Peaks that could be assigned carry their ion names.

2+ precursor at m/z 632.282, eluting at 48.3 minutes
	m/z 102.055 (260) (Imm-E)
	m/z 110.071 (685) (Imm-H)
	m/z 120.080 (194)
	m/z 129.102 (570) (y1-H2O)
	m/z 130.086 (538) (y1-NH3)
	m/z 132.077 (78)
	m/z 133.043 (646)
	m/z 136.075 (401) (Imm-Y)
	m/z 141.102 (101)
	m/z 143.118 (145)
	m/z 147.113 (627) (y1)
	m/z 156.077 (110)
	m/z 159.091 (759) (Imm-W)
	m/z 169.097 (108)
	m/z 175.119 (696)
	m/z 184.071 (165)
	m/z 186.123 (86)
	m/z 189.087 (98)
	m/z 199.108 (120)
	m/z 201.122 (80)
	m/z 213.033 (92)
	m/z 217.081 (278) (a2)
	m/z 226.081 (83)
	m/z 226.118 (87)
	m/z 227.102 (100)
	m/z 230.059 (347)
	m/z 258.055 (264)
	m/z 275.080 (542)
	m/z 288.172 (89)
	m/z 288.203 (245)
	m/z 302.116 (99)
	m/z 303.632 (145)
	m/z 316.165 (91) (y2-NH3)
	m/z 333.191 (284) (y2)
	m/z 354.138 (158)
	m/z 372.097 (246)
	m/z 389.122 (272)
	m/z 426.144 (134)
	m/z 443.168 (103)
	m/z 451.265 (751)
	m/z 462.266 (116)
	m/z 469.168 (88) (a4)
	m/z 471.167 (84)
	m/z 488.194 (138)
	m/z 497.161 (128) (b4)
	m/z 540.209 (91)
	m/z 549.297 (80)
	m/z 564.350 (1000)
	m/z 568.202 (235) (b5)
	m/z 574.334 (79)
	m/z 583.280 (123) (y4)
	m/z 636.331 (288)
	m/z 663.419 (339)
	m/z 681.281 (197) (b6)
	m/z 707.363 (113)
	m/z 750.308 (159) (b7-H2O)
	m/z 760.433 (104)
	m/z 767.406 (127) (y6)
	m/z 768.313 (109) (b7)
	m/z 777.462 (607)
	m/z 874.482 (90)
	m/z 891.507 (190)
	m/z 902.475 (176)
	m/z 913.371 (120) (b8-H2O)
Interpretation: DEDHALSYWK, probability 99%
Modified residues: none
Elemental formula: C57H78N14O19
Monoisotopic mass: 1262.5568 Da
Backbone bonds with an ion: 6 of 9
Organism: Homo sapiens

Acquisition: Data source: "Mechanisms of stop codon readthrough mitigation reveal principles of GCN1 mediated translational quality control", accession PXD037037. Organisms in this study: Caenorhabditis elegans and Homo sapiens. Proteins were digested with trypsin. Tandem mass spectra were obtained on Q Exactive HF by means of HCD fragmentation.